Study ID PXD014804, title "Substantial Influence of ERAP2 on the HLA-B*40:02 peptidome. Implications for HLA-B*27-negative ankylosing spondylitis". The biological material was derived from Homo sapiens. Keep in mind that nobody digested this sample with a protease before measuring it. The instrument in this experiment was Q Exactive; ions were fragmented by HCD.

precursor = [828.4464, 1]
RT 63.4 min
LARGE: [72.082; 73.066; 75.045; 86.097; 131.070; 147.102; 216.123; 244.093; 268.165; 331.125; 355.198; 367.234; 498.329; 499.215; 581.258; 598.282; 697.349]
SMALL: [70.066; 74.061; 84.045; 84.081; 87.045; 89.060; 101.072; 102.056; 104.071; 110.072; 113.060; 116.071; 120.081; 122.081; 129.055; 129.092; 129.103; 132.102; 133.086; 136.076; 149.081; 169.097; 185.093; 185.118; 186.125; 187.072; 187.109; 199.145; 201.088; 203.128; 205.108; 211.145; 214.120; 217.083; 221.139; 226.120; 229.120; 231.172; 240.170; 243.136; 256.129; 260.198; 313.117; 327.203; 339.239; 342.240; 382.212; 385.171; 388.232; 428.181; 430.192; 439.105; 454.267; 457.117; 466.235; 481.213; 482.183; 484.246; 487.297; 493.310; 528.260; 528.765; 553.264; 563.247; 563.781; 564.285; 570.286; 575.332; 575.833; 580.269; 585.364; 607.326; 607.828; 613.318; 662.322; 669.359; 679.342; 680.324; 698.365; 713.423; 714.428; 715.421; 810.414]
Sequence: NESPAVVL (near certain)
Modifications: none
Chemical formula: C36H61N9O13
Calculated mass: 827.4389 Da
Explained intensity: 48%
Cleavages seen: 6 of 7
Order not shown by the fragments: N1-E2
Fragment matches:
  70.066 Imm-P
  72.082 Imm-V
  84.045 Imm-E-H2O
  86.097 Imm-L/I
  102.056 Imm-E
  132.102 y1
  231.172 y2
  244.093 b2
  256.129 internal SPA
  268.165 internal PAV
  331.125 b3
  355.198 internal SPAV
  367.234 internal PAVV
  385.171 internal ESPA
  428.181 b4
  481.213 b5-H2O
  482.183 b5-NH3
  498.329 y5
  499.215 b5
  570.286 a6
  580.269 b6-H2O
  581.258 b6-NH3
  585.364 y6
  598.282 b6
  669.359 a7
  679.342 b7-H2O
  680.324 b7-NH3
  697.349 b7